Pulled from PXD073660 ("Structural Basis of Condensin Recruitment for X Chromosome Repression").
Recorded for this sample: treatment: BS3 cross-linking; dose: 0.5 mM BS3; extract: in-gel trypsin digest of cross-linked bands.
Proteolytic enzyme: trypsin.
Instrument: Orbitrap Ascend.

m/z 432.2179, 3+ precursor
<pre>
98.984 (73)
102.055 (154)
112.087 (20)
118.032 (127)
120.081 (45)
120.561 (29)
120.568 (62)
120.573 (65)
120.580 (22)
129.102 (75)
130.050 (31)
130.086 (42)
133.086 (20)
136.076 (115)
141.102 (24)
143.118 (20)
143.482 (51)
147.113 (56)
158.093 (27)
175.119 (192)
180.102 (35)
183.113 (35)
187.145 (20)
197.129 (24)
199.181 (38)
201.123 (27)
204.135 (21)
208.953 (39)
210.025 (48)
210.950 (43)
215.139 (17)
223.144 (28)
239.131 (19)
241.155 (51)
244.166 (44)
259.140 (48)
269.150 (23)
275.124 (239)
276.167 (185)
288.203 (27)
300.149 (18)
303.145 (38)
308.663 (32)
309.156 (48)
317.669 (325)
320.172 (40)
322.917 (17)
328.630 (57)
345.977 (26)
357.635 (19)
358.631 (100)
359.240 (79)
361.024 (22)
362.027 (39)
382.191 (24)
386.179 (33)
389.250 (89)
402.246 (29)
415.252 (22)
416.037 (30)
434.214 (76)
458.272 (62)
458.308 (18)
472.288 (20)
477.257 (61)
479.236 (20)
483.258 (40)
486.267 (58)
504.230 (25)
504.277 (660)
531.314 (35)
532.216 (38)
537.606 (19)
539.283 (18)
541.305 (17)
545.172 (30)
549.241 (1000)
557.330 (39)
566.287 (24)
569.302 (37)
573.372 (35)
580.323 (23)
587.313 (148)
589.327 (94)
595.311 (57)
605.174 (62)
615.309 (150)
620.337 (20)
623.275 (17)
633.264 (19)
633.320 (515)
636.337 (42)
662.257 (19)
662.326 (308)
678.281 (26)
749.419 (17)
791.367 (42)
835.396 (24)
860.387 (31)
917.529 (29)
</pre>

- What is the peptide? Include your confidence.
  YRNDLES(fo)LTR
Match confidence: 0.90

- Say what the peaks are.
  175.119 -> y1, 276.167 -> y2, 389.250 -> y3, 504.277 -> y4, 633.320 -> y5, 566.287 -> y9++, 320.172 -> b2, 434.214 -> b3, 549.241 -> b4, 275.124 -> b4++, 662.326 -> b5, 791.367 -> b6, 158.093 -> y1-NH3, 259.140 -> y2-NH3, 486.267 -> y4-H2O, 615.309 -> y5-H2O, 479.236 -> y8-H2O++, 303.145 -> b2-NH3, 532.216 -> b4-NH3, 187.145 -> internal-LT-CO, 197.129 -> internal-LT-H2O, 215.139 -> internal-LT, 386.179 -> internal-RND, 102.055 -> immonium E, 112.087 -> immonium R-NH3, 136.076 -> immonium Y

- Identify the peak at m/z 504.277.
  The ion y4 accounts for m/z 504.277: the last 4 residues (SLTR), charge 1+.

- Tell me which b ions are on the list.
  b2, b3, b4, b5 and b6.

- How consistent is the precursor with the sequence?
  Since the calculated m/z is 432.2177, the error works out to +0.4 ppm.

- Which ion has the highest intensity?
  For m/z 549.241, the assignment is b4: the first 4 residues (YRND), charge 1+.